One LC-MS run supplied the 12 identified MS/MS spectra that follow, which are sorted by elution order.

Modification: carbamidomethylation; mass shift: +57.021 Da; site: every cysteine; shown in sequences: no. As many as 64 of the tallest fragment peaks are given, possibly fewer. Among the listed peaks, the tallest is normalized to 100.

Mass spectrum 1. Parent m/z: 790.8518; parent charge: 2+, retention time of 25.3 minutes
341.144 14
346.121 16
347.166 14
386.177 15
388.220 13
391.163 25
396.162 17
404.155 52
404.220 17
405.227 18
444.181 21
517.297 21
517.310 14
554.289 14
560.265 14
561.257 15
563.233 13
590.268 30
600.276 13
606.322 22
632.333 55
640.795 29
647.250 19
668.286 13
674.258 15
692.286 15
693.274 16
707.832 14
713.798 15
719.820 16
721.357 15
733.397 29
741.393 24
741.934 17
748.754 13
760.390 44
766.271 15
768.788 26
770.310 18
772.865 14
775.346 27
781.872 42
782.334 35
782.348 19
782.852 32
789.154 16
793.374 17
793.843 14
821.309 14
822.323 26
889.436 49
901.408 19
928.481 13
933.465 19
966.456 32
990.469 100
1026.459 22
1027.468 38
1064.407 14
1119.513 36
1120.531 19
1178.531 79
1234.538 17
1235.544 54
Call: AAGFDETEQDLTQR (prob. 0.99)
PTMs: none
Monoisotopic mass: 1579.7114 Da
Precursor error: -14.2 ppm
Neutral mass: 1579.689 Da
Order taken from the database: G3-F4, T12-R14
Peaks accounted for:
341.144 14 ?
346.121 16 int(DET)
347.166 14 b(4)
386.177 15 ?
388.220 13 ?
391.163 25 ?
396.162 17 ?
404.155 52 ?
404.220 17 y(3)
405.227 18 ?
444.181 21 b(5)-H2O
517.297 21 ?
517.310 14 y(4)
554.289 14 ?
560.265 14 y(9) 2+
561.257 15 ?
563.233 13 ?
590.268 30 ?
600.276 13 ?
606.322 22 ?
632.333 55 y(5)
640.795 29 ?
647.250 19 ?
668.286 13 ?
674.258 15 ?
692.286 15 b(7)
693.274 16 ?
707.832 14 ?
713.798 15 ?
719.820 16 y(12) 2+
721.357 15 ?
733.397 29 ?
741.393 24 ?
741.934 17 ?
748.754 13 ?
760.390 44 y(6)
766.271 15 ?
768.788 26 ?
770.310 18 ?
772.865 14 ?
775.346 27 ?
781.872 42 prec-H2O 2+
782.334 35 ?
782.348 19 prec-NH3 2+
782.852 32 prec-NH3 2+ M+1
789.154 16 ?
793.374 17 ?
793.843 14 ?
821.309 14 b(8)
822.323 26 ?
889.436 49 y(7)
901.408 19 ?
928.481 13 ?
933.465 19 ?
966.456 32 ?
990.469 100 y(8)
1026.459 22 ?
1027.468 38 ?
1064.407 14 b(10)
1119.513 36 y(9)
1120.531 19 ?
1178.531 79 ?
1234.538 17 y(10)
1235.544 54 ?

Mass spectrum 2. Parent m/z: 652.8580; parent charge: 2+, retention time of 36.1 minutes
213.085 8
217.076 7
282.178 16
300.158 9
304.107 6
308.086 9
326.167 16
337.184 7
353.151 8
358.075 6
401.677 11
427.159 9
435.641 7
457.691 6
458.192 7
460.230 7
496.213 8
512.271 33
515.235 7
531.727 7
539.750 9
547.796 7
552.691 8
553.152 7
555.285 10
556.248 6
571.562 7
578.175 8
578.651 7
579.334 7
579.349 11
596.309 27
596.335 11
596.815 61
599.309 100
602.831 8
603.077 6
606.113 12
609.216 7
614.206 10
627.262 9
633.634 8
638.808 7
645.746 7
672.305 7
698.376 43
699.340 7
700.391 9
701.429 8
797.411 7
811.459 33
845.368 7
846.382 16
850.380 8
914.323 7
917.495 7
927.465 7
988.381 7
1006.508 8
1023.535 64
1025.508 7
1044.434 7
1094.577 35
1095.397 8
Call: IPAPDIVPTPER (prob. 0.90)
PTMs: none
Monoisotopic mass: 1303.7136 Da
Precursor error: -9.3 ppm
Neutral mass: 1303.701 Da
Order taken from the database: I1-P2, P4-D5, P8-R12
Peaks accounted for:
213.085 8 ?
217.076 7 ?
282.178 16 b(3)
300.158 9 ?
304.107 6 ?
308.086 9 ?
326.167 16 int(PDI)
337.184 7 ?
353.151 8 ?
358.075 6 ?
401.677 11 ?
427.159 9 ?
435.641 7 ?
457.691 6 ?
458.192 7 ?
460.230 7 ?
496.213 8 ?
512.271 33 y(9) 2+
515.235 7 ?
531.727 7 ?
539.750 9 ?
547.796 7 ?
552.691 8 ?
553.152 7 ?
555.285 10 ?
556.248 6 ?
571.562 7 ?
578.175 8 ?
578.651 7 ?
579.334 7 ?
579.349 11 ?
596.309 27 ?
596.335 11 ?
596.815 61 ?
599.309 100 y(5)
602.831 8 ?
603.077 6 ?
606.113 12 ?
609.216 7 ?
614.206 10 ?
627.262 9 ?
633.634 8 ?
638.808 7 ?
645.746 7 ?
672.305 7 ?
698.376 43 y(6)
699.340 7 ?
700.391 9 ?
701.429 8 ?
797.411 7 ?
811.459 33 y(7)
845.368 7 ?
846.382 16 ?
850.380 8 ?
914.323 7 ?
917.495 7 ?
927.465 7 ?
988.381 7 ?
1006.508 8 y(9)-NH3
1023.535 64 y(9)
1025.508 7 ?
1044.434 7 ?
1094.577 35 y(10)
1095.397 8 ?

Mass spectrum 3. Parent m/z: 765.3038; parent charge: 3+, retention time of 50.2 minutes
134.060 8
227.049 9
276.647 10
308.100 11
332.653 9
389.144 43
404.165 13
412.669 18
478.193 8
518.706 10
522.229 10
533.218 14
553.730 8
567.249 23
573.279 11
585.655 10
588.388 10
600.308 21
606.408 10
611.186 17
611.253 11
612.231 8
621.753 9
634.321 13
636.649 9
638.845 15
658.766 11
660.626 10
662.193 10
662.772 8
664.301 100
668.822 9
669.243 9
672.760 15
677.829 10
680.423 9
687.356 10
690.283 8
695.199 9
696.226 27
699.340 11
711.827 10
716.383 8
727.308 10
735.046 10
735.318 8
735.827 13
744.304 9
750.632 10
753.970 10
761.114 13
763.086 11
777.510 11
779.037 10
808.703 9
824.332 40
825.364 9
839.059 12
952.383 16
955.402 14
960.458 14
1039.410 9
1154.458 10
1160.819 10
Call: DCIFCELTDSTQCPGTSM[Oxidation]R (prob. 0.90)
PTMs: oxidation on M18
Monoisotopic mass: 2292.9119 Da
Precursor error: -9.7 ppm
Neutral mass: 2292.890 Da
Order taken from the database: D1-I3, F4-E6, L7-T8, D9-T11, G15-R19
Peaks accounted for:
134.060 8 ?
227.049 9 ?
276.647 10 ?
308.100 11 ?
332.653 9 y(6) 2+
389.144 43 b(3)
404.165 13 ?
412.669 18 y(7) 2+
478.193 8 ?
518.706 10 y(9)-NH3 2+
522.229 10 ?
533.218 14 ?
553.730 8 ?
567.249 23 y(5)
573.279 11 ?
585.655 10 ?
588.388 10 ?
600.308 21 ?
606.408 10 ?
611.186 17 ?
611.253 11 ?
612.231 8 ?
621.753 9 ?
634.321 13 ?
636.649 9 ?
638.845 15 ?
658.766 11 ?
660.626 10 ?
662.193 10 ?
662.772 8 ?
664.301 100 y(6)
668.822 9 ?
669.243 9 ?
672.760 15 ?
677.829 10 ?
680.423 9 ?
687.356 10 ?
690.283 8 ?
695.199 9 ?
696.226 27 ?
699.340 11 ?
711.827 10 ?
716.383 8 ?
727.308 10 ?
735.046 10 ?
735.318 8 y(13) 2+
735.827 13 y(13) 2+ M+1
744.304 9 ?
750.632 10 ?
753.970 10 ?
761.114 13 ?
763.086 11 ?
777.510 11 ?
779.037 10 ?
808.703 9 ?
824.332 40 y(7)
825.364 9 ?
839.059 12 ?
952.383 16 y(8)
955.402 14 ?
960.458 14 ?
1039.410 9 b(8)
1154.458 10 ?
1160.819 10 ?

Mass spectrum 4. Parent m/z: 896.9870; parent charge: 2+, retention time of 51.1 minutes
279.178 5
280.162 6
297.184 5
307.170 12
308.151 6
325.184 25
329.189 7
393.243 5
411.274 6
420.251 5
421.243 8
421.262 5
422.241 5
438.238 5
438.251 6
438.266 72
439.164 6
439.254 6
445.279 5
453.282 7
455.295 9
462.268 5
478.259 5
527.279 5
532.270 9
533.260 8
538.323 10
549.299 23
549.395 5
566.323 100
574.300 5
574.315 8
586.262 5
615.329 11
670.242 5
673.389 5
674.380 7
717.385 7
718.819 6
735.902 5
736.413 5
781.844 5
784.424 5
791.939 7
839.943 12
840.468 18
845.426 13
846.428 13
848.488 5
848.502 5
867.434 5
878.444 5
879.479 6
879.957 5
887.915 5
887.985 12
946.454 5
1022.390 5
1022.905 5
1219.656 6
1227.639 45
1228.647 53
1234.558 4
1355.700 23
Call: NPLLQPALTGDVEGLQK (prob. 0.90)
PTMs: none
Monoisotopic mass: 1791.9731 Da
Precursor error: -7.6 ppm
Neutral mass: 1791.959 Da
Order taken from the database: N1-L3, P6-T9, G10-D11, E13-K17
Peaks accounted for:
279.178 5 ?
280.162 6 ?
297.184 5 ?
307.170 12 b(3)-H2O
308.151 6 ?
325.184 25 b(3)
329.189 7 ?
393.243 5 ?
411.274 6 ?
420.251 5 b(4)-H2O
421.243 8 b(4)-NH3
421.262 5 ?
422.241 5 ?
438.238 5 ?
438.251 6 ?
438.266 72 b(4)
439.164 6 ?
439.254 6 ?
445.279 5 ?
453.282 7 ?
455.295 9 ?
462.268 5 ?
478.259 5 ?
527.279 5 ?
532.270 9 ?
533.260 8 ?
538.323 10 ?
549.299 23 b(5)-NH3
549.395 5 ?
566.323 100 b(5)
574.300 5 ?
574.315 8 y(5)
586.262 5 ?
615.329 11 ?
670.242 5 ?
673.389 5 y(6)
674.380 7 ?
717.385 7 b(7)-NH3
718.819 6 ?
735.902 5 ?
736.413 5 ?
781.844 5 ?
784.424 5 ?
791.939 7 ?
839.943 12 ?
840.468 18 ?
845.426 13 y(8)
846.428 13 y(8) M+1
848.488 5 ?
848.502 5 ?
867.434 5 ?
878.444 5 ?
879.479 6 ?
879.957 5 ?
887.915 5 ?
887.985 12 prec-H2O 2+
946.454 5 ?
1022.390 5 ?
1022.905 5 ?
1219.656 6 b(12)
1227.639 45 y(12)
1228.647 53 y(12) M+1
1234.558 4 ?
1355.700 23 y(13)

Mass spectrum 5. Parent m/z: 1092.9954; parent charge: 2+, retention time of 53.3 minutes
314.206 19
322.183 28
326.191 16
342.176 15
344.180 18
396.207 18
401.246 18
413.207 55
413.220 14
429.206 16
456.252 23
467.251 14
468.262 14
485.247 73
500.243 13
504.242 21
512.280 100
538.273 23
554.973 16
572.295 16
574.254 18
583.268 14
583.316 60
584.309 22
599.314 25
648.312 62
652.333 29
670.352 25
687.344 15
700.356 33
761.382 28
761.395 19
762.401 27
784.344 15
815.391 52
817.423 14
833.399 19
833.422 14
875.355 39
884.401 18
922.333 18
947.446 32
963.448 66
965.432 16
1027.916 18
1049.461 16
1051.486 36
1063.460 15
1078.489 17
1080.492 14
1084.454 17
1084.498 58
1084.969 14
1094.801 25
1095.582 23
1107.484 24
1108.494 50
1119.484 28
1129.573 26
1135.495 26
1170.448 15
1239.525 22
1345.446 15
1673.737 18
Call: AAQAAVASYNMGSDSLYYFR (prob. 0.99)
PTMs: none
Monoisotopic mass: 2183.9946 Da
Precursor error: -8.4 ppm
Neutral mass: 2183.976 Da
Order taken from the database: A1-A4, G12-S13, D14-S15, F19-R20
Peaks accounted for:
314.206 19 ?
322.183 28 y(2)
326.191 16 ?
342.176 15 b(4)
344.180 18 ?
396.207 18 ?
401.246 18 ?
413.207 55 ?
413.220 14 b(5)
429.206 16 ?
456.252 23 ?
467.251 14 ?
468.262 14 ?
485.247 73 y(3)
500.243 13 ?
504.242 21 ?
512.280 100 b(6)
538.273 23 ?
554.973 16 ?
572.295 16 ?
574.254 18 ?
583.268 14 ?
583.316 60 b(7)
584.309 22 ?
599.314 25 ?
648.312 62 y(4)
652.333 29 b(8)-H2O
670.352 25 b(8)
687.344 15 ?
700.356 33 ?
761.382 28 ?
761.395 19 y(5)
762.401 27 ?
784.344 15 ?
815.391 52 b(9)-H2O
817.423 14 ?
833.399 19 ?
833.422 14 b(9)
875.355 39 ?
884.401 18 ?
922.333 18 ?
947.446 32 b(10)
963.448 66 y(7)
965.432 16 ?
1027.916 18 ?
1049.461 16 ?
1051.486 36 ?
1063.460 15 ?
1078.489 17 b(11)
1080.492 14 ?
1084.454 17 ?
1084.498 58 prec-NH3 2+
1084.969 14 ?
1094.801 25 ?
1095.582 23 ?
1107.484 24 ?
1108.494 50 ?
1119.484 28 ?
1129.573 26 ?
1135.495 26 ?
1170.448 15 ?
1239.525 22 ?
1345.446 15 ?
1673.737 18 y(14)

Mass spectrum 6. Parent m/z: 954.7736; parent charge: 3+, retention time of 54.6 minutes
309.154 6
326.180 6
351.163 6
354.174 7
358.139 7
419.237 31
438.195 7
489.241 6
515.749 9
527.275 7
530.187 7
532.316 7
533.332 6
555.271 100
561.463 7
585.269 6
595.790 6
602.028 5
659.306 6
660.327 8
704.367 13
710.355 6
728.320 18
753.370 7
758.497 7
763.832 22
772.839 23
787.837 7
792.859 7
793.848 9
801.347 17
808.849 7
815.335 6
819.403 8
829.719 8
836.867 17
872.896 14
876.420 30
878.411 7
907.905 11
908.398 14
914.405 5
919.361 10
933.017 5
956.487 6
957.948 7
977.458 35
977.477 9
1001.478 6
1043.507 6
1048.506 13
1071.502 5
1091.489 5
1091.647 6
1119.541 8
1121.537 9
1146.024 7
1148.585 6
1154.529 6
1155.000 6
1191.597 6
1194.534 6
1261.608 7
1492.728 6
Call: VGDSPVPGAGAYADDTAGAAAATGDGDILMR (prob. 0.90)
PTMs: none
Monoisotopic mass: 2861.3138 Da
Precursor error: -5.2 ppm
Neutral mass: 2861.299 Da
Order taken from the database: V1-V6, P7-Y12, A13-G18, G26-D27, L29-R31
Peaks accounted for:
309.154 6 ?
326.180 6 ?
351.163 6 ?
354.174 7 int(PGAGA)
358.139 7 ?
419.237 31 y(3)
438.195 7 b(5)-H2O
489.241 6 y(9) 2+
515.749 9 y(10)-H2O 2+
527.275 7 ?
530.187 7 ?
532.316 7 y(4)
533.332 6 ?
555.271 100 b(6)
561.463 7 ?
585.269 6 ?
595.790 6 y(12) 2+
602.028 5 ?
659.306 6 ?
660.327 8 ?
704.367 13 y(6)
710.355 6 ?
728.320 18 ?
753.370 7 ?
758.497 7 ?
763.832 22 ?
772.839 23 ?
787.837 7 ?
792.859 7 ?
793.848 9 ?
801.347 17 ?
808.849 7 ?
815.335 6 ?
819.403 8 y(7)
829.719 8 ?
836.867 17 ?
872.896 14 ?
876.420 30 y(8)
878.411 7 ?
907.905 11 ?
908.398 14 ?
914.405 5 ?
919.361 10 ?
933.017 5 ?
956.487 6 ?
957.948 7 ?
977.458 35 ?
977.477 9 y(9)
1001.478 6 ?
1043.507 6 a(12)
1048.506 13 y(10)
1071.502 5 b(12)
1091.489 5 ?
1091.647 6 ?
1119.541 8 y(11)
1121.537 9 ?
1146.024 7 y(25)-NH3 2+
1148.585 6 ?
1154.529 6 y(25) 2+
1155.000 6 ?
1191.597 6 ?
1194.534 6 ?
1261.608 7 y(13)
1492.728 6 ?

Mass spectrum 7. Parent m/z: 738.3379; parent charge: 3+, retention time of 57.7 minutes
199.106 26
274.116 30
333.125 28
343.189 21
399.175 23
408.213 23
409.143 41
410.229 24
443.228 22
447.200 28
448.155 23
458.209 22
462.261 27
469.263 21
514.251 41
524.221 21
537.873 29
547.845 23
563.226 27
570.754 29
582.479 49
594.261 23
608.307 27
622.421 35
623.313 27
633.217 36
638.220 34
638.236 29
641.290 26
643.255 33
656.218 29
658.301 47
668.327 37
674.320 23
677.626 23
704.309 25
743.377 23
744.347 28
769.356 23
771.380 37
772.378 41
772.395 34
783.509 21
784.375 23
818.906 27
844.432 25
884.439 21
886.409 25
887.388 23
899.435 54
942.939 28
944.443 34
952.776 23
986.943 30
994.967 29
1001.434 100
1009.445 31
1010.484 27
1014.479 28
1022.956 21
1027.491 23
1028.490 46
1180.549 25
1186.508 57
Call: VPDGSTTLQQWDDFSQFNK (prob. 0.90)
PTMs: none
Monoisotopic mass: 2212.0073 Da
Precursor error: -7.0 ppm
Neutral mass: 2211.992 Da
Order taken from the database: V1-T7, W11-F14, S15-Q16, F17-K19
Peaks accounted for:
199.106 26 ?
274.116 30 ?
333.125 28 ?
343.189 21 ?
399.175 23 ?
408.213 23 y(3)
409.143 41 ?
410.229 24 ?
443.228 22 ?
447.200 28 ?
448.155 23 ?
458.209 22 ?
462.261 27 ?
469.263 21 ?
514.251 41 ?
524.221 21 ?
537.873 29 ?
547.845 23 ?
563.226 27 ?
570.754 29 ?
582.479 49 ?
594.261 23 ?
608.307 27 ?
622.421 35 ?
623.313 27 y(5)
633.217 36 ?
638.220 34 ?
638.236 29 ?
641.290 26 ?
643.255 33 ?
656.218 29 ?
658.301 47 b(7)
668.327 37 ?
674.320 23 ?
677.626 23 ?
704.309 25 ?
743.377 23 ?
744.347 28 ?
769.356 23 y(12)-H2O 2+
771.380 37 b(8)
772.378 41 ?
772.395 34 ?
783.509 21 ?
784.375 23 ?
818.906 27 ?
844.432 25 ?
884.439 21 ?
886.409 25 ?
887.388 23 ?
899.435 54 b(9)
942.939 28 y(16)-NH3 2+
944.443 34 ?
952.776 23 ?
986.943 30 ?
994.967 29 ?
1001.434 100 ?
1009.445 31 ?
1010.484 27 b(10)-NH3
1014.479 28 ?
1022.956 21 ?
1027.491 23 b(10)
1028.490 46 ?
1180.549 25 ?
1186.508 57 y(9)

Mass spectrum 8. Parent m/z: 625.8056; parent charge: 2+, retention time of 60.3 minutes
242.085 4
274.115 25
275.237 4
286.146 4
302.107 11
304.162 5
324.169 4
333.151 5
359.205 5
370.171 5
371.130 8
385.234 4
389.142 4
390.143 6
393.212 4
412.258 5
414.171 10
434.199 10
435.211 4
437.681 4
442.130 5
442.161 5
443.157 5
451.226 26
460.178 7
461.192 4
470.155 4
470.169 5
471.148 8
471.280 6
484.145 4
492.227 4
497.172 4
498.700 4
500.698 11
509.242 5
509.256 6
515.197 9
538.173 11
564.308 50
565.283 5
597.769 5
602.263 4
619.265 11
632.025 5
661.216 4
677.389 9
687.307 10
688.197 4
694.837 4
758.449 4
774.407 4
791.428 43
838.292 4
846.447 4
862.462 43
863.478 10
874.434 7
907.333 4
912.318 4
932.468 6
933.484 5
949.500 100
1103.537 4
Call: DWSANLLFER (prob. 0.99)
PTMs: none
Monoisotopic mass: 1249.6091 Da
Precursor error: -10.0 ppm
Neutral mass: 1249.597 Da
Order taken from the database: D1-W2, E9-R10
Peaks accounted for:
242.085 4 ?
274.115 25 a(2)
275.237 4 ?
286.146 4 y(2)-H2O
302.107 11 b(2)
304.162 5 y(2)
324.169 4 ?
333.151 5 ?
359.205 5 ?
370.171 5 ?
371.130 8 b(3)-H2O
385.234 4 ?
389.142 4 b(3)
390.143 6 ?
393.212 4 ?
412.258 5 ?
414.171 10 ?
434.199 10 y(3)-NH3
435.211 4 ?
437.681 4 ?
442.130 5 ?
442.161 5 ?
443.157 5 ?
451.226 26 y(3)
460.178 7 b(4)
461.192 4 ?
470.155 4 ?
470.169 5 ?
471.148 8 ?
471.280 6 ?
484.145 4 ?
492.227 4 ?
497.172 4 ?
498.700 4 ?
500.698 11 ?
509.242 5 ?
509.256 6 ?
515.197 9 ?
538.173 11 ?
564.308 50 y(4)
565.283 5 ?
597.769 5 ?
602.263 4 ?
619.265 11 ?
632.025 5 ?
661.216 4 ?
677.389 9 y(5)
687.307 10 b(6)
688.197 4 ?
694.837 4 ?
758.449 4 ?
774.407 4 y(6)-NH3
791.428 43 y(6)
838.292 4 ?
846.447 4 ?
862.462 43 y(7)
863.478 10 ?
874.434 7 ?
907.333 4 ?
912.318 4 ?
932.468 6 y(8)-NH3
933.484 5 ?
949.500 100 y(8)
1103.537 4 ?

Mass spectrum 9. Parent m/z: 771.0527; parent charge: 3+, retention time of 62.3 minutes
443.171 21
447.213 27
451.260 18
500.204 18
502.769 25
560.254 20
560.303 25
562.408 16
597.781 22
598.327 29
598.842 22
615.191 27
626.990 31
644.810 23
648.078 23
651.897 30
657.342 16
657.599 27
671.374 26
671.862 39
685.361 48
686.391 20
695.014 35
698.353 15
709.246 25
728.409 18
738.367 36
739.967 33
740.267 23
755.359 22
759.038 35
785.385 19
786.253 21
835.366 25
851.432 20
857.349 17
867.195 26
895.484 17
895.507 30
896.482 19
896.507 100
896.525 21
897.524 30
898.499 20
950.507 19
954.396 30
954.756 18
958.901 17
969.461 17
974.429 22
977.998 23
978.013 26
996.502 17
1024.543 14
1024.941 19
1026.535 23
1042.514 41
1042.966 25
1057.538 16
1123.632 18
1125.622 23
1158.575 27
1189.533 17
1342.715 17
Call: VEEGPSEEIFAVEPLPHLYR (prob. 0.90)
PTMs: none
Monoisotopic mass: 2310.1532 Da
Precursor error: -7.3 ppm
Neutral mass: 2310.136 Da
Order taken from the database: V1-E2, E3-E8, F10-A11, P14-L15, P16-H17, L18-R20
Peaks accounted for:
443.171 21 ?
447.213 27 ?
451.260 18 y(3)
500.204 18 ?
502.769 25 ?
560.254 20 ?
560.303 25 ?
562.408 16 ?
597.781 22 ?
598.327 29 ?
598.842 22 ?
615.191 27 ?
626.990 31 ?
644.810 23 ?
648.078 23 ?
651.897 30 ?
657.342 16 ?
657.599 27 ?
671.374 26 y(11) 2+
671.862 39 ?
685.361 48 y(5)
686.391 20 ?
695.014 35 y(18) 3+
698.353 15 ?
709.246 25 ?
728.409 18 ?
738.367 36 ?
739.967 33 ?
740.267 23 ?
755.359 22 ?
759.038 35 ?
785.385 19 ?
786.253 21 ?
835.366 25 ?
851.432 20 ?
857.349 17 b(8)
867.195 26 ?
895.484 17 ?
895.507 30 y(7)
896.482 19 ?
896.507 100 ?
896.525 21 ?
897.524 30 ?
898.499 20 ?
950.507 19 ?
954.396 30 ?
954.756 18 ?
958.901 17 ?
969.461 17 ?
974.429 22 ?
977.998 23 ?
978.013 26 ?
996.502 17 ?
1024.543 14 y(8)
1024.941 19 ?
1026.535 23 ?
1042.514 41 ?
1042.966 25 ?
1057.538 16 ?
1123.632 18 y(9)
1125.622 23 ?
1158.575 27 ?
1189.533 17 ?
1342.715 17 ?

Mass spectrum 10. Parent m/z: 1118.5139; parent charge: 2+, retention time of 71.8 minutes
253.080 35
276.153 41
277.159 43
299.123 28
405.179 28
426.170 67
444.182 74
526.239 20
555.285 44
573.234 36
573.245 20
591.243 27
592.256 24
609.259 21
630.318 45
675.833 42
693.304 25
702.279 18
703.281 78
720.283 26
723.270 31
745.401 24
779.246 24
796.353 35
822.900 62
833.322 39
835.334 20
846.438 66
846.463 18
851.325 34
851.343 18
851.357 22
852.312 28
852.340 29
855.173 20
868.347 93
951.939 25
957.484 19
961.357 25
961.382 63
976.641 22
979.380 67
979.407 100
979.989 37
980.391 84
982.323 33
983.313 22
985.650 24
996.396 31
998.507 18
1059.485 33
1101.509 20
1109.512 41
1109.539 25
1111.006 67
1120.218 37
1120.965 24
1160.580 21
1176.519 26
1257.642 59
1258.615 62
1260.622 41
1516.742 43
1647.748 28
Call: EWQFEMQPWQTQDLLEK (prob. 0.99)
PTMs: none
Monoisotopic mass: 2235.0307 Da
Precursor error: -7.8 ppm
Neutral mass: 2235.013 Da
Order taken from the database: E1-Q3, F4-E5, W9-Q10, Q12-L15, E16-K17
Peaks accounted for:
253.080 35 ?
276.153 41 y(2)
277.159 43 ?
299.123 28 ?
405.179 28 ?
426.170 67 b(3)-H2O
444.182 74 b(3)
526.239 20 ?
555.285 44 ?
573.234 36 ?
573.245 20 b(4)-H2O
591.243 27 ?
592.256 24 ?
609.259 21 ?
630.318 45 ?
675.833 42 ?
693.304 25 ?
702.279 18 b(5)-H2O
703.281 78 b(5)-NH3
720.283 26 ?
723.270 31 ?
745.401 24 y(6)
779.246 24 ?
796.353 35 ?
822.900 62 ?
833.322 39 b(6)-H2O
835.334 20 ?
846.438 66 ?
846.463 18 y(7)
851.325 34 ?
851.343 18 b(6)
851.357 22 ?
852.312 28 ?
852.340 29 ?
855.173 20 ?
868.347 93 ?
951.939 25 y(15)-H2O 2+
957.484 19 y(8)-NH3
961.357 25 ?
961.382 63 b(7)-H2O
976.641 22 ?
979.380 67 ?
979.407 100 b(7)
979.989 37 ?
980.391 84 ?
982.323 33 ?
983.313 22 ?
985.650 24 ?
996.396 31 ?
998.507 18 ?
1059.485 33 ?
1101.509 20 ?
1109.512 41 prec-H2O 2+
1109.539 25 ?
1111.006 67 ?
1120.218 37 ?
1120.965 24 ?
1160.580 21 y(9)
1176.519 26 ?
1257.642 59 y(10)
1258.615 62 ?
1260.622 41 ?
1516.742 43 y(12)
1647.748 28 ?

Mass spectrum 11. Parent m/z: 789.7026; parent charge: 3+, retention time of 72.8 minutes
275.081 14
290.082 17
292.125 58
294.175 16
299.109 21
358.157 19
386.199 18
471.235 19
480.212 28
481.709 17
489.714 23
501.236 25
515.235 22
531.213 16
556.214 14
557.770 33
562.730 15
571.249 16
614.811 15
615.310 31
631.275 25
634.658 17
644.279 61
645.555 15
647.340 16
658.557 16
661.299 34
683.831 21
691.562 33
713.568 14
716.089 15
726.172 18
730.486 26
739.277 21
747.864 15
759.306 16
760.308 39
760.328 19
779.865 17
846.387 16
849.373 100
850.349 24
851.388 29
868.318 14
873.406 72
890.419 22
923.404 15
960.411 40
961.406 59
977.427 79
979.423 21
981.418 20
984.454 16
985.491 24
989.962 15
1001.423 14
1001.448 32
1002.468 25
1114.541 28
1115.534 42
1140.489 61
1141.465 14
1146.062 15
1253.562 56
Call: LEDLCELQLLYQGMQEEQK (prob. 0.99)
PTMs: only the fixed ones
Monoisotopic mass: 2366.1134 Da
Precursor error: -11.6 ppm
Neutral mass: 2366.086 Da
Order taken from the database: L1-D3, G13-M14, Q15-K19
Peaks accounted for:
275.081 14 ?
290.082 17 ?
292.125 58 ?
294.175 16 ?
299.109 21 ?
358.157 19 b(3)
386.199 18 y(3)-H2O
471.235 19 b(4)
480.212 28 y(8)-H2O 2+
481.709 17 ?
489.714 23 ?
501.236 25 ?
515.235 22 y(4)-H2O
531.213 16 ?
556.214 14 ?
557.770 33 ?
562.730 15 ?
571.249 16 ?
614.811 15 ?
615.310 31 ?
631.275 25 b(5)
634.658 17 ?
644.279 61 y(5)-NH3
645.555 15 ?
647.340 16 ?
658.557 16 ?
661.299 34 y(5)
683.831 21 y(11) 2+
691.562 33 ?
713.568 14 ?
716.089 15 ?
726.172 18 ?
730.486 26 ?
739.277 21 ?
747.864 15 y(12) 2+
759.306 16 ?
760.308 39 ?
760.328 19 b(6)
779.865 17 ?
846.387 16 ?
849.373 100 y(7)
850.349 24 ?
851.388 29 ?
868.318 14 ?
873.406 72 b(7)
890.419 22 ?
923.404 15 ?
960.411 40 y(8)-NH3
961.406 59 ?
977.427 79 y(8)
979.423 21 ?
981.418 20 ?
984.454 16 b(8)-NH3
985.491 24 ?
989.962 15 ?
1001.423 14 ?
1001.448 32 b(8)
1002.468 25 ?
1114.541 28 b(9)
1115.534 42 ?
1140.489 61 y(9)
1141.465 14 ?
1146.062 15 ?
1253.562 56 y(10)

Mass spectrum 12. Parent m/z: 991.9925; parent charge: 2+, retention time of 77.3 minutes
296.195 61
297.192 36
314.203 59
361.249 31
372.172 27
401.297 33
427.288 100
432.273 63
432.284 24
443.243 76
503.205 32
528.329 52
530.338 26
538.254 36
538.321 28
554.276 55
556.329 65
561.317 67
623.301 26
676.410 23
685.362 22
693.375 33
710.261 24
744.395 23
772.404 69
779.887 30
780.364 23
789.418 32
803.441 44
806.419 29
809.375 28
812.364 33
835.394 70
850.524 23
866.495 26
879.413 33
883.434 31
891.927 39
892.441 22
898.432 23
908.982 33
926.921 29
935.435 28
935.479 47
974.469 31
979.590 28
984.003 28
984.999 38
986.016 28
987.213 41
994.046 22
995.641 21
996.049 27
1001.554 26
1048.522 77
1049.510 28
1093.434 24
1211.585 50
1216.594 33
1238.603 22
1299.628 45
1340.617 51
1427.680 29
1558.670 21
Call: LSLLEESYNMELEALTK (prob. 0.99)
PTMs: none
Monoisotopic mass: 1981.9918 Da
Precursor error: -10.8 ppm
Neutral mass: 1981.970 Da
Order taken from the database: E11-L12, L15-K17
Peaks accounted for:
296.195 61 b(3)-H2O
297.192 36 ?
314.203 59 b(3)
361.249 31 y(3)
372.172 27 int(LEE)
401.297 33 ?
427.288 100 b(4)
432.273 63 ?
432.284 24 y(4)
443.243 76 int(SLLE)
503.205 32 ?
528.329 52 ?
530.338 26 ?
538.254 36 ?
538.321 28 b(5)-H2O
554.276 55 ?
556.329 65 b(5)
561.317 67 y(5)
623.301 26 ?
676.410 23 ?
685.362 22 b(6)
693.375 33 ?
710.261 24 ?
744.395 23 ?
772.404 69 b(7)
779.887 30 ?
780.364 23 ?
789.418 32 ?
803.441 44 y(7)
806.419 29 ?
809.375 28 ?
812.364 33 ?
835.394 70 y(14) 2+
850.524 23 ?
866.495 26 ?
879.413 33 ?
883.434 31 y(15)-NH3 2+
891.927 39 y(15) 2+
892.441 22 ?
898.432 23 ?
908.982 33 ?
926.921 29 y(16)-NH3 2+
935.435 28 y(16) 2+
935.479 47 b(8)
974.469 31 ?
979.590 28 ?
984.003 28 ?
984.999 38 ?
986.016 28 ?
987.213 41 ?
994.046 22 ?
995.641 21 ?
996.049 27 ?
1001.554 26 ?
1048.522 77 y(9)
1049.510 28 b(9)
1093.434 24 ?
1211.585 50 y(10)
1216.594 33 ?
1238.603 22 ?
1299.628 45 ?
1340.617 51 ?
1427.680 29 y(12)
1558.670 21 ?

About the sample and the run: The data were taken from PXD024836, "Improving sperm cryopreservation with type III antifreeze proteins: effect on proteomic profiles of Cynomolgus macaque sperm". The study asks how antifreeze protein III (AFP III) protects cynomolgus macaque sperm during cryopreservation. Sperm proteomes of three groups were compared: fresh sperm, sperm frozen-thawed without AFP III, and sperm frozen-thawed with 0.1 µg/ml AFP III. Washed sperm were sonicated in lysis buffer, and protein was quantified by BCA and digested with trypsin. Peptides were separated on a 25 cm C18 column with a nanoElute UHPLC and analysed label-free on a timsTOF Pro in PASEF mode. Experimental condition: organism: Macaca fascicularis; material: sperm. The proteins had been digested by trypsin. The peptides were measured on timsTOF Pro.